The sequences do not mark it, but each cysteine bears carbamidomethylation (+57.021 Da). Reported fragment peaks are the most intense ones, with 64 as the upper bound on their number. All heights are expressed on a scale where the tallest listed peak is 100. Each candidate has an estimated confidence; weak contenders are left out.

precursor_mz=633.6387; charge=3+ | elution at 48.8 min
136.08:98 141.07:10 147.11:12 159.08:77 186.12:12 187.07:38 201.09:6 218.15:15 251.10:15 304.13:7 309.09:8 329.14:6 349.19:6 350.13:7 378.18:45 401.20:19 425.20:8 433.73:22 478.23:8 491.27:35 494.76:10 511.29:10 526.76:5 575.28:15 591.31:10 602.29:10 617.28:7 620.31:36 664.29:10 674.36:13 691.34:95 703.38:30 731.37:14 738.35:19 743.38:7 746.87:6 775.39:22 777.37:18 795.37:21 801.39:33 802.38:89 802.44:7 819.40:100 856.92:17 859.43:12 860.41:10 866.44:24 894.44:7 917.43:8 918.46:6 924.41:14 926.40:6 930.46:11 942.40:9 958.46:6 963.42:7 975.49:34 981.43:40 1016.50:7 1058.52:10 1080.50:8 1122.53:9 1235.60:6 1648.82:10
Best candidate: DAYGKELM[+15.9949]GVQAELCAK
Estimated probability: 0.99
Alternatives: none found
Calculated monoisotopic mass: 1897.8914 Da
Precursor error: +1.5 ppm
Explained intensity: 76%
Bonds covered: 14 of 16
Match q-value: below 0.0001
Organism: Sordaria macrospora
Observed mass: 1897.894 Da
Order taken from the database: D1-A2, K5-E6
Annotated peaks: 136.08 -> imm Y, 147.11 -> y1, 159.08 -> a2, 186.12 -> int. GK, 187.07 -> b2, 201.09 -> int. AE, 218.15 -> y2, 329.14 -> int. QAE, 349.19 -> int. YGK, 350.13 -> b3, 378.18 -> y3, 401.20 -> y7-H2O(2+), 491.27 -> y4, 602.29 -> y5-H2O, 620.31 -> y5, 664.29 -> b6, 691.34 -> y6, 743.38 -> y14-CH4SO(2+), 746.87 -> y13(2+), 775.39 -> y14(2+), 777.37 -> b7, 801.39 -> y7-H2O, 802.38 -> y7-NH3, 819.40 -> y7, 856.92 -> y15(2+), 860.41 -> b8-CH4SO, 917.43 -> b9-CH4SO, 918.46 -> y8, 924.41 -> b8, 958.46 -> y9-NH3, 963.42 -> b9-H2O, 975.49 -> y9, 981.43 -> b9, 1016.50 -> b10-CH4SO, 1058.52 -> y10-CH4SO, 1080.50 -> b10, 1122.53 -> y10, 1235.60 -> y11, 1648.82 -> y15-CH4SO

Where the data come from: Species of origin: Sordaria macrospora. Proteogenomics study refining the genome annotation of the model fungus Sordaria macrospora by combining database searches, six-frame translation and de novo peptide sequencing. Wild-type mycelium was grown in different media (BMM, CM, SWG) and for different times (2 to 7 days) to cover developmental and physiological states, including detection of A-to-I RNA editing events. The sample: strain: R19027 (wild type); genotype: wild type; genome: PRJNA391581; material: mycelium; time: 7 days; medium: BMM liquid medium; method: trypsin digestion, pH 8. Cleavage enzyme: trypsin.